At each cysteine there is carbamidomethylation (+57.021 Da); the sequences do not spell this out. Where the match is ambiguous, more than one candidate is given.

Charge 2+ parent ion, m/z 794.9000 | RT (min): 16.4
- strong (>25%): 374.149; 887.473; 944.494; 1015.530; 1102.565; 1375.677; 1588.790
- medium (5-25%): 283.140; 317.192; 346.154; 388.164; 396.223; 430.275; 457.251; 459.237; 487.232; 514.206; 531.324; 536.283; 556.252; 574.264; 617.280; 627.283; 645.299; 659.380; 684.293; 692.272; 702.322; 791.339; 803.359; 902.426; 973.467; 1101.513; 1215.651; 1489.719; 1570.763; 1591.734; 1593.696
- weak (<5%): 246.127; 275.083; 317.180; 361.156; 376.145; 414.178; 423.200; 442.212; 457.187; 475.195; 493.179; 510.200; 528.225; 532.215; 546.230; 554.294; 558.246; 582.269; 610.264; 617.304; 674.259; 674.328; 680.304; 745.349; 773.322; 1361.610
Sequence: VNCISAGPMQTLAAR (near certain)
Modified residues: only the fixed ones
Error: -0.4 ppm
Matched intensity: 68%
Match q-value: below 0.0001
From protein: Enoyl-[acyl-carrier-protein] reductase [NADH] (Amuc_1642, B2UM18)
Protein positions: 188-202
Protein's organism: Akkermansia muciniphila
Measured neutral mass: 1587.785 Da
Residues whose order the peaks leave open: P8-M9, A13-R15
What each peak is: {"parent": 1588.790, "y9": 944.494, "y11": 1102.565, "b3": 374.149, "y8": 887.473, "y13": 1375.677, "y10": 1015.530, "b4": 487.232, "b7": 702.322, "b6": 645.299, "b5": 574.264, "y5": 531.324, "y14": 1489.719, "y12": 1215.651, "y6": 659.380, "y3": 317.192, "b5-H2O": 556.252, "a4": 459.237, "internal-NCI": 388.164, "y4": 430.275, "a3": 346.154, "internal-GPMQ": 414.178, "a6": 617.304, "a7": 674.328, "internal-NCIS": 475.195}

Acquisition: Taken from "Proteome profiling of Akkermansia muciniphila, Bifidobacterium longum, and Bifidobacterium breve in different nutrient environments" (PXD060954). This one is from Akkermansia muciniphila ATCC BAA-835. Experimental condition: strain: ATCC BAA-835; treatment: monoculture; medium: BHI base medium; material: cell pellet; time: 24 h. The protease used was trypsin. Measurements were performed with timsTOF Pro as the instrument.